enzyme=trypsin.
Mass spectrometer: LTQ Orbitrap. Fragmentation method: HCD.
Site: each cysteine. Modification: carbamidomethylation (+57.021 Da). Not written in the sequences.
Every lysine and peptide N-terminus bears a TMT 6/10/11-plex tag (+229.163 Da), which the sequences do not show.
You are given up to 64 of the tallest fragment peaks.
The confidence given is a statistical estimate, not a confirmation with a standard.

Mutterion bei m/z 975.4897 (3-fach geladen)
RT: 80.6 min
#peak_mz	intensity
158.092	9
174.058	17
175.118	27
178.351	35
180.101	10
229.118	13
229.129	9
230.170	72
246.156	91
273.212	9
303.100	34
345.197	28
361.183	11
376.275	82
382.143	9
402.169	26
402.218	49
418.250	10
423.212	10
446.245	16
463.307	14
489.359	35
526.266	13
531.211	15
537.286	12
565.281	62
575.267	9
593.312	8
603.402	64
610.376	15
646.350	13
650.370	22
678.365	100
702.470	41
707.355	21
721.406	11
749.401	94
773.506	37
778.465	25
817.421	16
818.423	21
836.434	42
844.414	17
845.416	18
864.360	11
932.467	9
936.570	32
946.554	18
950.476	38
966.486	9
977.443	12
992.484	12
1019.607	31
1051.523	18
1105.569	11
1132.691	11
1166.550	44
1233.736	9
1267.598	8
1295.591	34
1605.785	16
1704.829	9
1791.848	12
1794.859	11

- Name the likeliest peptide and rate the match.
  GDYIASNTDECTATLM[Oxidation]YAVNLK
Match probability: 0.90

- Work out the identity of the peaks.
  * 230.170 = tag ion
* 376.275 = y1
* 382.143 = M[Oxidation]YA internal
* 402.218 = b2
* 489.359 = y2
* 537.286 = a3
* 565.281 = b3
* 603.402 = y3
* 650.370 = a4
* 678.365 = b4
* 702.470 = y4
* 721.406 = a5
* 749.401 = b5
* 773.506 = y5
* 818.423 = b6-18
* 836.434 = b6
* 932.467 = b7-18
* 936.570 = y6
* 950.476 = b7
* 1019.607 = y7-64
* 1051.523 = b8
* 1132.691 = y8-64
* 1166.550 = b9
* 1233.736 = y9-64
* 1267.598 = a10
* 1295.591 = b10

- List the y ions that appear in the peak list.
  y1, y2, y3, y4, y5 and y6.

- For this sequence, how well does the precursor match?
  The calculated m/z is 975.4856, so the error is +4.2 ppm.

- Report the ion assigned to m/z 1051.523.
  m/z 1051.523 is b8: the first 8 residues (GDYIASNT), charge 1+.